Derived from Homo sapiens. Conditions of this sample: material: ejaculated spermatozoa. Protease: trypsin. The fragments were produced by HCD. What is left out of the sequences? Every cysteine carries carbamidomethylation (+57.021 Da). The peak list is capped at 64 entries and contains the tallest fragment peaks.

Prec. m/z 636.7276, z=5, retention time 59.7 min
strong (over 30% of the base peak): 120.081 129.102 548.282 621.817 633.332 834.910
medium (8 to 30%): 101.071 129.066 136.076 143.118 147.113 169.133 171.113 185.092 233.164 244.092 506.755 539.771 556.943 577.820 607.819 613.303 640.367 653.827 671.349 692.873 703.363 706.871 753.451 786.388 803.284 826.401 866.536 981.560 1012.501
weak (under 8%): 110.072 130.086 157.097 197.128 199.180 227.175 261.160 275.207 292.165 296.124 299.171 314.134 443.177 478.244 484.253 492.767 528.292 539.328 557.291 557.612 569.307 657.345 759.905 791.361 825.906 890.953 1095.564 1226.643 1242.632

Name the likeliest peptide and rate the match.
{"VAPVKVHQYDQFVPSEENMDLLTTYKK": "near certain"}

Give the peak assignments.
ion	m/z
immonium Q	101.07
immonium H	110.07
immonium F	120.08
y1-H2O+	129.10
y1-NH3+	130.09
immonium Y	136.08
a2+	143.12
y1+	147.11
internal PS-CO	157.10
internal PV-CO	169.13
b2+	171.11
internal PS	185.09
internal PV	197.13
internal LL-CO	199.18
internal LL	227.18
internal DQ	244.09
y4-H2O++	261.16
y2+	275.21
internal YK	292.17
internal PSE-H2O	296.12
internal PSE	314.13
internal PSEE	443.18
y14+++	556.94
b10++	569.31
b11++	633.33
y5+	640.37
b12++	706.87
y6+	753.45
y13++	786.39
y14-H2O++	825.91
y14-NH3++	826.40
y14++	834.91
y7+	866.54
y8+	981.56
y10+	1226.64

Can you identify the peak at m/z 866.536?
Peak m/z 866.536 -> y7+: the last 7 residues (LLTTYKK), charge 1+.